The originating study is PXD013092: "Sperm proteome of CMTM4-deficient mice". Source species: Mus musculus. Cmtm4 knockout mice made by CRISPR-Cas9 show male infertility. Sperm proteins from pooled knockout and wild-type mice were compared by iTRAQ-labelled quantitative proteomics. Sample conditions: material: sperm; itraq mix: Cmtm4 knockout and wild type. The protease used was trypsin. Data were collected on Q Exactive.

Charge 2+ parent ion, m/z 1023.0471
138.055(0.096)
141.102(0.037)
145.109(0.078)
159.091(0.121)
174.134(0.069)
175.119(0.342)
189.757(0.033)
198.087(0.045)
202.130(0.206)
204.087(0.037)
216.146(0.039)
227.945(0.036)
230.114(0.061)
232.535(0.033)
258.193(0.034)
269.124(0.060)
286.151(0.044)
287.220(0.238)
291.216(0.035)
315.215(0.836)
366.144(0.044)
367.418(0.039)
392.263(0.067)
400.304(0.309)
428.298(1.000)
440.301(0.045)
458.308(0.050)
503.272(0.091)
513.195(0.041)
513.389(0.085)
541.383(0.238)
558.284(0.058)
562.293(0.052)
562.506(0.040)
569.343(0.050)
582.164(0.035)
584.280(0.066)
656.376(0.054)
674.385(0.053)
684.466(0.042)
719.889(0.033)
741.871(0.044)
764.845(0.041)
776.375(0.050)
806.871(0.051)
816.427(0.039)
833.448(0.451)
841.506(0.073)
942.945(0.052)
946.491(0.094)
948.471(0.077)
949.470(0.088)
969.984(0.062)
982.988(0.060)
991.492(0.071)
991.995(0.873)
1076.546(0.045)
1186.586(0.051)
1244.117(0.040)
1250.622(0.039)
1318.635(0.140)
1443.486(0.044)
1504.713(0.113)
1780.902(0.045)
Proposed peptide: [iTRAQ4plex]-GLLLWNQQDGTLSATQR (near certain, 99%)
Mods: an iTRAQ 4-plex tag on the N-terminus
Chemical formula: C86[13C]3H145N26[15N]O28
Calculated mass: 2044.0823 Da
Error: -1.3 ppm
Intensity explained: 62%
Cleavages seen: 10 of 16
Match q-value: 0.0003
Species: Mus musculus
Stretches of unproven order: G10-L12, S13-Q16
Ion assignments:
138.055(0.096) [unknown]
141.102(0.037) [unknown]
145.109(0.078) [tag ion]
159.091(0.121) [imm. W]
174.134(0.069) [a1+]
175.119(0.342) [y1+]
189.757(0.033) [unknown]
198.087(0.045) [unknown]
202.130(0.206) [b1+]
204.087(0.037) [unknown]
216.146(0.039) [unknown]
227.945(0.036) [unknown]
230.114(0.061) [TQ internal]
232.535(0.033) [unknown]
258.193(0.034) [unknown]
269.124(0.060) [unknown]
286.151(0.044) [y2-NH3+]
287.220(0.238) [a2+]
291.216(0.035) [unknown]
315.215(0.836) [b2+]
366.144(0.044) [unknown]
367.418(0.039) [unknown]
392.263(0.067) [unknown]
400.304(0.309) [a3+]
428.298(1.000) [b3+]
440.301(0.045) [unknown]
458.308(0.050) [unknown]
503.272(0.091) [unknown]
513.195(0.041) [unknown]
513.389(0.085) [a4+]
541.383(0.238) [b4+]
558.284(0.058) [unknown]
562.293(0.052) [y5+]
562.506(0.040) [unknown]
569.343(0.050) [unknown]
582.164(0.035) [unknown]
584.280(0.066) [unknown]
656.376(0.054) [unknown]
674.385(0.053) [unknown]
684.466(0.042) [unknown]
719.889(0.033) [unknown]
741.871(0.044) [unknown]
764.845(0.041) [unknown]
776.375(0.050) [unknown]
806.871(0.051) [unknown]
816.427(0.039) [y8-NH3+]
833.448(0.451) [y8+]
841.506(0.073) [b6+]
942.945(0.052) [unknown]
946.491(0.094) [unknown]
948.471(0.077) [y9+]
949.470(0.088) [y9+ isotope]
969.984(0.062) [unknown]
982.988(0.060) [unknown]
991.492(0.071) [unknown]
991.995(0.873) [unknown]
1076.546(0.045) [unknown]
1186.586(0.051) [y11-H2O+]
1244.117(0.040) [unknown]
1250.622(0.039) [unknown]
1318.635(0.140) [y12+]
1443.486(0.044) [unknown]
1504.713(0.113) [y13+]
1780.902(0.045) [unknown]